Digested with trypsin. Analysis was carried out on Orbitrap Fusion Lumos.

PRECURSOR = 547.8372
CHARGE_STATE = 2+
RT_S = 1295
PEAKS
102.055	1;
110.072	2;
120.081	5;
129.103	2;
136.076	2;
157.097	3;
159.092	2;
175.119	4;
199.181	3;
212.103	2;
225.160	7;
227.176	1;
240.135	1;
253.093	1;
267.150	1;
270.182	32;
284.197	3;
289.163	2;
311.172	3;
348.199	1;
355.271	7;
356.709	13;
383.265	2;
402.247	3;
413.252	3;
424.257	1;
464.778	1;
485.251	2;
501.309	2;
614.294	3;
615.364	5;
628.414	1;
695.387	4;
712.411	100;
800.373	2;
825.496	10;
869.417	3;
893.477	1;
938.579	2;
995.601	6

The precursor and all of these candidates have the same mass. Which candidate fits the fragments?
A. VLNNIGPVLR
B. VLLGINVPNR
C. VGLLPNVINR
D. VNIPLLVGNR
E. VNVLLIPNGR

C = VGLLPNVINR. Looking at matched b and y ions, we get 2 for A, 6 for B, 13 for C, 4 for D and 2 for E.

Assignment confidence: high, 99%
Fragment ions:
ion	m/z
y1	175.119
y2	289.163
y3	402.247
y5	615.364
y6	712.411
y6++	356.709
y7	825.496
y7++	413.252
y8	938.579
y9	995.601
b2	157.097
b3	270.182
b4	383.265
y6-NH3	695.387
y6-NH3++	348.199
a2	129.103
a4	355.271
internal LL-CO	199.181
internal PN	212.103
internal LL	227.176
internal GLL	284.197
internal PNV	311.172
internal LPNV	424.257